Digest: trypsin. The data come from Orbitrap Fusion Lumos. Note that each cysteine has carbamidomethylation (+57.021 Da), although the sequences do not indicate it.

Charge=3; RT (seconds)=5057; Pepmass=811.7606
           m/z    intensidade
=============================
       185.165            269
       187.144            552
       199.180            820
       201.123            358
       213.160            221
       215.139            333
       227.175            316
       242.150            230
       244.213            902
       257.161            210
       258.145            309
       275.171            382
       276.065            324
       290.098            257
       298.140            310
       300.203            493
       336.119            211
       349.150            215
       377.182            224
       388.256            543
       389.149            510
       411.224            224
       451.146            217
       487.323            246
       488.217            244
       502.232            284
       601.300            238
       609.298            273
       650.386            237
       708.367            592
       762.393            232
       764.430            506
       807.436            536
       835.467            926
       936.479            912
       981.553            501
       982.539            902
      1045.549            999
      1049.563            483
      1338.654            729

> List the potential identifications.
TLQEHVVELSSDLFANYVIQK - confident

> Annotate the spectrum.
185.165	internal-VI-CO
187.144	a2
201.123	internal-LS
213.160	internal-VI
215.139	b2
242.150	internal-LQ
257.161	y2-H2O
258.145	y2-NH3
275.171	y2
290.098	internal-SSD
349.150	internal-ANY
377.182	internal-NYV
388.256	y3
487.323	y4
609.298	b5
650.386	y5
708.367	b6
764.430	y6
807.436	b7
835.467	y7
936.479	b8
982.539	y8
1049.563	b9
1338.654	b12

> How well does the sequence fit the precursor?
A theoretical m/z of 811.7602 puts the error at +0.5 ppm.

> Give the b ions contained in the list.
b2, b5, b6, b7, b8, b9 and b12.

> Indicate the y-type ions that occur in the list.
y2, y3, y4, y5, y6, y7 and y8.